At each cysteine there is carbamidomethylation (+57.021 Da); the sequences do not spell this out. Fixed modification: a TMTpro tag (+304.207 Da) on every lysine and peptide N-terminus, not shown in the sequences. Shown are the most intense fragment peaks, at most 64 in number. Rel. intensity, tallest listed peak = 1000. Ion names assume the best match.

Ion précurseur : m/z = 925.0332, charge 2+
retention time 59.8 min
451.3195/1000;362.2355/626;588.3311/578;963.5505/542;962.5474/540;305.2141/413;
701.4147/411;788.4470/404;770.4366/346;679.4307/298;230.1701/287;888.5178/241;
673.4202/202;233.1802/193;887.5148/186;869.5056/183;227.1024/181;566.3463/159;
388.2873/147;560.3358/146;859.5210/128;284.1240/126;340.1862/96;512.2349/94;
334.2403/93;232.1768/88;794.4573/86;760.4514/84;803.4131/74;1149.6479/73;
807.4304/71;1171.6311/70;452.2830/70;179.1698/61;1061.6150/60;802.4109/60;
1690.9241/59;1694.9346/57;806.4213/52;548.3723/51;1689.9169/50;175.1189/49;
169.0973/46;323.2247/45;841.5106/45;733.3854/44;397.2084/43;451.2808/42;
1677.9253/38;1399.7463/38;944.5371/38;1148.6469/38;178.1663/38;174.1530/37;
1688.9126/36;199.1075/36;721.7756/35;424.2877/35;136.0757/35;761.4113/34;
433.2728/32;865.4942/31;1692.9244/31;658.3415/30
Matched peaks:
451.3195	y1
566.3463	y2
679.4307	y3
794.4573	y4
865.4942	y5
962.5474	y6
1061.6150	y7
1148.6469	y8
362.2355	b1
588.3311	b3
701.4147	b4
788.4470	b5
887.5148	b6
944.5371	y6-H2O
770.4366	b5-H2O
869.5056	b6-H2O
334.2403	a1
560.3358	a3
673.4202	a4
760.4514	a5
859.5210	a6
169.0973	int PA
199.1075	int PE-CO
227.1024	int PE
284.1240	int PAD
340.1862	int PEI
397.2084	int PADL
512.2349	int PADLD
305.2141	tag ion
963.5505	y6 13C
Best candidate: GPEISVPADLDK
Posterior probability: 0.99
Share of listed intensity explained: 75%; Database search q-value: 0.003; Taxon: Rattus norvegicus; Precursor neutral mass: 1848.052 Da

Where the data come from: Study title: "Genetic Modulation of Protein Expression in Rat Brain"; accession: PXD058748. Sample source (organism): Rattus norvegicus. Conditions of this sample: material: whole brain. The sample was digested using trypsin. Fragmentation: HCD; instrument: Orbitrap Fusion.